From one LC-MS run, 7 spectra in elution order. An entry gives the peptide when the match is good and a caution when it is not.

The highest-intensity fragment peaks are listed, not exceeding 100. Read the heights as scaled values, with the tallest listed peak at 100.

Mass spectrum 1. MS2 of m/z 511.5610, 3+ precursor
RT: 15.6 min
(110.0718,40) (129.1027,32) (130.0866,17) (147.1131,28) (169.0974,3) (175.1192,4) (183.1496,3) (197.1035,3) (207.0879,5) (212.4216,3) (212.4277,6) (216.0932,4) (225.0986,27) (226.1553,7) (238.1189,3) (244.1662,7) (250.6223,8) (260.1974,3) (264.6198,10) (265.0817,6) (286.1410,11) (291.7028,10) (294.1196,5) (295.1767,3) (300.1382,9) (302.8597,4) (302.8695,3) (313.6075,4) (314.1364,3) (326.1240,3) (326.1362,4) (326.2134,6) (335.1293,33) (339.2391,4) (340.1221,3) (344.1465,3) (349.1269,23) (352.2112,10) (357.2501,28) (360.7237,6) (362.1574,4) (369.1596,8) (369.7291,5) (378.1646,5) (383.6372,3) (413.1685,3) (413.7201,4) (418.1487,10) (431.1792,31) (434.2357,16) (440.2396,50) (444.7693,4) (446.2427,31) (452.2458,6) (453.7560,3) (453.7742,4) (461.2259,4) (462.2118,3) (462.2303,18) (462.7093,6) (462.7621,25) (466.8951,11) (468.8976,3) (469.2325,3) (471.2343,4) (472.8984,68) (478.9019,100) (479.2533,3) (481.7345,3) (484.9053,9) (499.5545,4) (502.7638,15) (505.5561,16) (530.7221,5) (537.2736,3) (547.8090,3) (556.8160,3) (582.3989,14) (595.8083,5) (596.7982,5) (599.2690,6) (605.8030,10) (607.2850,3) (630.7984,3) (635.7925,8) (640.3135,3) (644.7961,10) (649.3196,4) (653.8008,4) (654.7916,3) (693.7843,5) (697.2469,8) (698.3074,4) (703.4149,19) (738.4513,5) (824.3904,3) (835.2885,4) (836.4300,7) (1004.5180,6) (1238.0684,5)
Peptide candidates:
* HSHS[Phospho]PASS[Phospho]PKPLK 85%
* HSHS[Phospho]PAS[Phospho]SPKPLK 10%
The doubt is over which residue is modified.
Formula: C60H99N19O24P2
Precursor mass error: +1.7 ppm
Explained intensity: 52%
Bond coverage: 10 of 12
Protein's organism: Homo sapiens
Fragment annotation (best match):
147.1131,y1
260.1974,y2
357.2501,y3
582.3989,y5
291.7028,y5++
836.4300,y7
1004.5180,y9
502.7638,y9++
654.7916,y11++
698.3074,y12++
225.0986,b2
362.1574,b3
265.0817,b4++
313.6075,b5++
697.2469,b6
349.1269,b6++
693.7843,b12++
129.1027,y1-H2O
130.0866,y1-NH3
339.2391,y3-H2O
326.2134,y6-H3PO4++
738.4513,y7-H3PO4
369.7291,y7-H3PO4++
453.7742,y9-H3PO4++
537.2736,y10-H3PO4++
605.8030,y11-H3PO4++
649.3196,y12-H3PO4++
207.0879,b2-H2O
344.1465,b3-H2O
431.1792,b4-H3PO4
216.0932,b4-H3PO4++
264.6198,b5-H3PO4++
599.2690,b6-H3PO4
300.1382,b6-H3PO4++
340.1221,b6-H2O++
383.6372,b7-H2O++
644.7961,b12-H3PO4++
197.1035,a2
478.9019,precursor-H3PO4+++
505.5561,precursor-H2O+++
169.0974,int(PA)
226.1553,int(PK)
110.0718,imm(H)

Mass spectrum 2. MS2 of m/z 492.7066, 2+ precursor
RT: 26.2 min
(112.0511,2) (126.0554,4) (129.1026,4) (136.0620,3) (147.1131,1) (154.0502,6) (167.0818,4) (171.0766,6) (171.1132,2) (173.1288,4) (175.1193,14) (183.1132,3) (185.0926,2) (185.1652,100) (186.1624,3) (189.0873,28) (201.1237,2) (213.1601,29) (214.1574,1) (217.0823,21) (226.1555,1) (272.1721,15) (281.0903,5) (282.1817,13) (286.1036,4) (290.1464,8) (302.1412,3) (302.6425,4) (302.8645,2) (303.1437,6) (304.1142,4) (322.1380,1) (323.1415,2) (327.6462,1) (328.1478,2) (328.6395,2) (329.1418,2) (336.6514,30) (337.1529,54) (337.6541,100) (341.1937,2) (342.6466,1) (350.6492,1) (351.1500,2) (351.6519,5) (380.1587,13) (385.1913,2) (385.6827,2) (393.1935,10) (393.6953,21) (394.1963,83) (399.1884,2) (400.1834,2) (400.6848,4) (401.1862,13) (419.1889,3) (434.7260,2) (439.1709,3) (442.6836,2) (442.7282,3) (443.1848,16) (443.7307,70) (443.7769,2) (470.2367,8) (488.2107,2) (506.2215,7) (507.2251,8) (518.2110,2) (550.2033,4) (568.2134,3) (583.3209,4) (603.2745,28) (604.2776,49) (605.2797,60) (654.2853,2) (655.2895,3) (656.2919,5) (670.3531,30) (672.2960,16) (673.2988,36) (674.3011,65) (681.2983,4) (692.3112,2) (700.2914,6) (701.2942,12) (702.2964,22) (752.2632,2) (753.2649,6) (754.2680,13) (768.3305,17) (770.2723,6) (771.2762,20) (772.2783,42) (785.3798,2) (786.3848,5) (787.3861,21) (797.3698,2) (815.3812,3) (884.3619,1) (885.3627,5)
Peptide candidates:
* SESLES[Phospho]PR 90%
Formula: C36H62N11O19P
Precursor mass error: +2.6 ppm
Explained intensity: 13%
Bond coverage: 6 of 7
Protein's organism: Homo sapiens
Fragment annotation:
175.1193,y1
272.1721,y2
439.1709,y3
568.2134,y4
681.2983,y5
768.3305,y6
217.0823,b2
304.1142,b3
341.1937,y3-H3PO4
470.2367,y4-H3PO4
550.2033,y4-H2O
583.3209,y5-H3PO4
670.3531,y6-H3PO4
286.1036,b3-H2O
399.1884,b4-H2O
189.0873,a2

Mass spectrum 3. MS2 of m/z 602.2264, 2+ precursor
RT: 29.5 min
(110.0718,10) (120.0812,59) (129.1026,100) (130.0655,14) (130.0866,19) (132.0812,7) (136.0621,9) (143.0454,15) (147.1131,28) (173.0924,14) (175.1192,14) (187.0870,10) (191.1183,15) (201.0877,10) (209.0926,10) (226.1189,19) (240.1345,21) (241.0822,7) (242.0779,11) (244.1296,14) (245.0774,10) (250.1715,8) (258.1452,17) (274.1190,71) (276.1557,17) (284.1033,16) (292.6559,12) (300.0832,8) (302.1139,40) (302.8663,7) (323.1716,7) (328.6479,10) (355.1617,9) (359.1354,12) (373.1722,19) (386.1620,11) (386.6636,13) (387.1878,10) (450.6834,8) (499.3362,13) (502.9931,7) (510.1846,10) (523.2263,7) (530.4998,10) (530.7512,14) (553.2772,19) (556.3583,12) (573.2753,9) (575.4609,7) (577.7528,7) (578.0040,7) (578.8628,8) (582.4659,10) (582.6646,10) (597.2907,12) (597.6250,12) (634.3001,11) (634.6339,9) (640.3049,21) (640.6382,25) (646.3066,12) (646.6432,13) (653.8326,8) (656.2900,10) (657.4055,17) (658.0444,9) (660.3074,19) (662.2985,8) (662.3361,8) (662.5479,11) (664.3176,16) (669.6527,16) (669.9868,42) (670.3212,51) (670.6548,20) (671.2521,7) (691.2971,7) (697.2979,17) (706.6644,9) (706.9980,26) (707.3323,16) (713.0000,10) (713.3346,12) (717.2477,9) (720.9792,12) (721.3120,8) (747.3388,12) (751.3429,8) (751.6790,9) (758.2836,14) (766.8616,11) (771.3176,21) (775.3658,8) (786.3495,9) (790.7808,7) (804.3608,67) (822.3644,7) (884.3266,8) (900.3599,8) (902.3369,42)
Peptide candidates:
* DWGSSSGS[Phospho]QGR 55%
* DWGSSS[Phospho]GSQGR 45%
The doubt is over which residue is modified.
Protein's organism: Homo sapiens
Fragment annotation (best match):
175.1192,y1
671.2521,y6
758.2836,y7
902.3369,y9
302.1139,b2
359.1354,b3
573.2753,y6-H3PO4
660.3074,y7-H3PO4
747.3388,y8-H3PO4
804.3608,y9-H3PO4
884.3266,y9-H2O
284.1033,b2-H2O
274.1190,a2

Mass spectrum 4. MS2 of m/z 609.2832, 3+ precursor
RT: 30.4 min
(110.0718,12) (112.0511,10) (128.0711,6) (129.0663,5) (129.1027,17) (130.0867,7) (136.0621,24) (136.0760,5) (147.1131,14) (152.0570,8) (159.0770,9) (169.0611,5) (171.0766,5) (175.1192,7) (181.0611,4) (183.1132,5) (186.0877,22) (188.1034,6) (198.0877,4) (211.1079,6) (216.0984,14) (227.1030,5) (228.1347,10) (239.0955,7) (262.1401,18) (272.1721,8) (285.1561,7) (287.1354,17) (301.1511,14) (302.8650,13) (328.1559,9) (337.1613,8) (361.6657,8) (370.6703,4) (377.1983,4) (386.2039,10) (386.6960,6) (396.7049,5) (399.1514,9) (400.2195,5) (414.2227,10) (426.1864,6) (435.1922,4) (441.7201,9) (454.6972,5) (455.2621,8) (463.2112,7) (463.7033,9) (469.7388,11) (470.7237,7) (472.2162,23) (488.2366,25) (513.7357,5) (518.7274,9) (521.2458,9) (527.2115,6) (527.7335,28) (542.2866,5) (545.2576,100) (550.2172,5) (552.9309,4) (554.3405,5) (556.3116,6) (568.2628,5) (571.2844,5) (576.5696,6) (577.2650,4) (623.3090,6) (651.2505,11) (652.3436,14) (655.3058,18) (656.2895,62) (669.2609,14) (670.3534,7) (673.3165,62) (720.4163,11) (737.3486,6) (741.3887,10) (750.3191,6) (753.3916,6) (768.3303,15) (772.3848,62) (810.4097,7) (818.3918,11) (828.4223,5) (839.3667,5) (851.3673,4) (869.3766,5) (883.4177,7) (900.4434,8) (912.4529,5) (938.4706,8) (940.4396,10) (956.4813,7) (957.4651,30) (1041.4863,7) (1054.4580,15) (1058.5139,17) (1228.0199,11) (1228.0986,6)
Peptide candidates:
* NTS[Phospho]KGTVTGQVQGPEDK 90%
Formula: C71H121N22O32P
Precursor mass error: +1.2 ppm
Explained intensity: 68%
Bond coverage: 11 of 16
Protein's organism: Homo sapiens
Fragment annotation:
147.1131,y1
262.1401,y2
488.2366,y4
545.2576,y5
673.3165,y6
337.1613,y6++
772.3848,y7
386.6960,y7++
900.4434,y8
957.4651,y9
1058.5139,y10
216.0984,b2
669.2609,b6
768.3303,b7
869.3766,b8
435.1922,b8++
463.7033,b9++
1054.4580,b10
527.7335,b10++
577.2650,b11++
129.1027,y1-H2O
130.0867,y1-NH3
655.3058,y6-H2O
656.2895,y6-NH3
328.1559,y6-H2O++
883.4177,y8-NH3
441.7201,y8-H2O++
940.4396,y9-NH3
470.7237,y9-NH3++
1041.4863,y10-NH3
521.2458,y10-NH3++
198.0877,b2-H2O
571.2844,b6-H3PO4
651.2505,b6-H2O
670.3534,b7-H3PO4
750.3191,b7-H2O
851.3673,b8-H2O
386.2039,b8-H3PO4++
426.1864,b8-H2O++
828.4223,b9-H3PO4
454.6972,b9-H2O++
956.4813,b10-H3PO4
518.7274,b10-H2O++
568.2628,b11-H2O++
188.1034,a2
159.0770,int(GT)
186.0877,int(GQ)
227.1030,int(PE)
228.1347,int(QV)
285.1561,int(GQV)
287.1354,int(TGQ)
399.1514,int(GPED)

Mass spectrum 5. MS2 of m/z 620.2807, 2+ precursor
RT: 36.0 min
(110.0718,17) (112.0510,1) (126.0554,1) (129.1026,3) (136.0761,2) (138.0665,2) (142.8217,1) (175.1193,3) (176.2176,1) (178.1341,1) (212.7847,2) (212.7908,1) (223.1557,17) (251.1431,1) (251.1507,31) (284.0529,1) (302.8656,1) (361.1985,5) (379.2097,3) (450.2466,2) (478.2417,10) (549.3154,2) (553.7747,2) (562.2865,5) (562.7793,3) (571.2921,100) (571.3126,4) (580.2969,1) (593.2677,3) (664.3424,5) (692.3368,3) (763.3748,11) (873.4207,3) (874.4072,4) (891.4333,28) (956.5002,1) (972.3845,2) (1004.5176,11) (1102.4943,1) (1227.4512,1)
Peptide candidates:
* HLQAVDYAS[Phospho]R 99%
Formula: C50H79N16O19P
Precursor mass error: +1.9 ppm
Explained intensity: 86%
Bond coverage: 7 of 9
Protein's organism: Homo sapiens
Fragment annotation:
175.1193,y1
1102.4943,y9
251.1507,b2
379.2097,b3
450.2466,b4
549.3154,b5
664.3424,b6
478.2417,y4-H3PO4
593.2677,y5-H3PO4
692.3368,y6-H3PO4
763.3748,y7-H3PO4
891.4333,y8-H3PO4
972.3845,y8-NH3
1004.5176,y9-H3PO4
361.1985,b3-H2O
223.1557,a2
571.2921,precursor-H3PO4++
110.0718,imm(H)
136.0761,imm(Y)

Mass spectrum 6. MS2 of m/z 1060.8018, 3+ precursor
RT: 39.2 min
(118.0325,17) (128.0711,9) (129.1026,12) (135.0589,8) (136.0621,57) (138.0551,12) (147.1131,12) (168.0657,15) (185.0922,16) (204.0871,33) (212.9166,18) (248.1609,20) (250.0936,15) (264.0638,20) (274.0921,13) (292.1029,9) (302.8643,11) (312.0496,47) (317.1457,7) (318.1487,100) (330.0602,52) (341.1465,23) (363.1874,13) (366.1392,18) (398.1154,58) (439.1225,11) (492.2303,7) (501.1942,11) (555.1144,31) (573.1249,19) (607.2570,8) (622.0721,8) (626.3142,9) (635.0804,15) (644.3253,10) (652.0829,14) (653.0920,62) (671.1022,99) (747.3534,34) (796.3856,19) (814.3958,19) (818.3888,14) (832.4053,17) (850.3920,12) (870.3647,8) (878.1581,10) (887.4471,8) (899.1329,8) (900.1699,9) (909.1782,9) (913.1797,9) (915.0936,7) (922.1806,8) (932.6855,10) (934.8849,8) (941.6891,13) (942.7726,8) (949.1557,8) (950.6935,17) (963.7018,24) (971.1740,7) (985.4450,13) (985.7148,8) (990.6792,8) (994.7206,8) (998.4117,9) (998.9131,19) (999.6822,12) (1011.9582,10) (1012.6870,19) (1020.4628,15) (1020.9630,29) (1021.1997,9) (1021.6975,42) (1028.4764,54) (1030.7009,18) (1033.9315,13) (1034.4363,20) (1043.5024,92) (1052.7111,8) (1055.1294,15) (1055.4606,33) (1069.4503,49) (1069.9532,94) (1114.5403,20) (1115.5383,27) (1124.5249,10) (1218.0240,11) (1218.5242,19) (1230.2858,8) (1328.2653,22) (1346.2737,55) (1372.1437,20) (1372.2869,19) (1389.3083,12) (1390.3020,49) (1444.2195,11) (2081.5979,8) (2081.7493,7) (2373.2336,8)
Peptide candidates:
* AGET[Phospho]PSEEKKGEGDAATEQAAPQAPASSEEK 90%
Formula: C126H203N36O58P
Precursor mass error: +1.8 ppm
Explained intensity: 26%
Bond coverage: 8 of 30
Protein's organism: Homo sapiens
Fragment annotation:
147.1131,y1
492.2303,y4
747.3534,y7
818.3888,y8
1043.5024,y10
1114.5403,y11
439.1225,b4
998.4117,b19++
1033.9315,b20++
1069.4503,b21++
129.1026,y1-H2O
341.1465,b4-H3PO4
1020.4628,b21-H3PO4++
1055.1294,precursor-NH3+++
998.9131,b19++ M+1
1020.9630,b21-H3PO4++ M+1
1034.4363,b20++ M+1
1055.4606,precursor-NH3+++ M+1
1069.9532,b21++ M+1
1115.5383,y11 M+1

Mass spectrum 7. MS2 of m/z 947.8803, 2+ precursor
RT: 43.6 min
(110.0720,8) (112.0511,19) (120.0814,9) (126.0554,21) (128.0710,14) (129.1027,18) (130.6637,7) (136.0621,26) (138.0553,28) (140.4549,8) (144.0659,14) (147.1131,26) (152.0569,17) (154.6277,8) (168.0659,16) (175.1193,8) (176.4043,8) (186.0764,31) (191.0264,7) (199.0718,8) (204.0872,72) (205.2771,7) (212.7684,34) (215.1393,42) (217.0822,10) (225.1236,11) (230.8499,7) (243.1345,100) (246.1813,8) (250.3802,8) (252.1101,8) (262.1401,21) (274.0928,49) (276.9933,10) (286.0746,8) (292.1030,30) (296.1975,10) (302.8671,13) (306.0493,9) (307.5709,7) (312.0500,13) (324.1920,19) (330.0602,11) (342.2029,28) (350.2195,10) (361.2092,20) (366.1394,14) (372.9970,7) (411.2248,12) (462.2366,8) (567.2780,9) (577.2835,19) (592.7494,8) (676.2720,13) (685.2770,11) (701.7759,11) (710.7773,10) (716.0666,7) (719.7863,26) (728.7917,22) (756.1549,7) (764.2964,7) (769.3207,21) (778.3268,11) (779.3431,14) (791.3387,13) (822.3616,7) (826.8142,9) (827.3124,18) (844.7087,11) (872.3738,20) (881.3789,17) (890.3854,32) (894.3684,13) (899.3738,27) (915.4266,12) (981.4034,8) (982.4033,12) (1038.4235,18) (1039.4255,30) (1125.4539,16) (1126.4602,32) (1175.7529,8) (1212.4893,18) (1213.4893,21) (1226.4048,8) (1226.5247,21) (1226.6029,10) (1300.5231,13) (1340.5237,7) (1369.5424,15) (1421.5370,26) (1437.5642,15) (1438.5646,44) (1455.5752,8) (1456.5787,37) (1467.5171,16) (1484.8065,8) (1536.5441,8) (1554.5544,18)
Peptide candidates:
* ELVSSS[Phospho]SSGSDSDSEVDK 35%
* ELVS[Phospho]SSSSGSDSDSEVDK 35%
* ELVSS[Phospho]SSSGSDSDSEVDK 25%
The doubt is over which residue is modified.
Protein's organism: Homo sapiens
Fragment annotation (best match):
147.1131,y1
262.1401,y2
361.2092,y3
577.2835,y5
779.3431,y7
894.3684,y8
981.4034,y9
1038.4235,y10
1125.4539,y11
1212.4893,y12
826.8142,y16++
243.1345,b2
342.2029,b3
129.1027,y1-H2O
1455.5752,y15-H3PO4
225.1236,b2-H2O
324.1920,b3-H2O
411.2248,b4-H2O
215.1393,a2
1213.4893,y12 M+1

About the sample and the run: The biological material was derived from Homo sapiens. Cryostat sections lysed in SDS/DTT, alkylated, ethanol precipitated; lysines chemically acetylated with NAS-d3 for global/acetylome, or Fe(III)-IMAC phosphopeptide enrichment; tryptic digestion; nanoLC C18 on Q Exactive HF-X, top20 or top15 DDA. Sample details: material: brain tissue, entorhinal cortex; clinical group: Alzheimer's disease (Braak stage III-IV); extract: Fe(III)-IMAC phosphopeptide enrichment. Proteins were cut into peptides with trypsin. Fragmentation mode: HCD.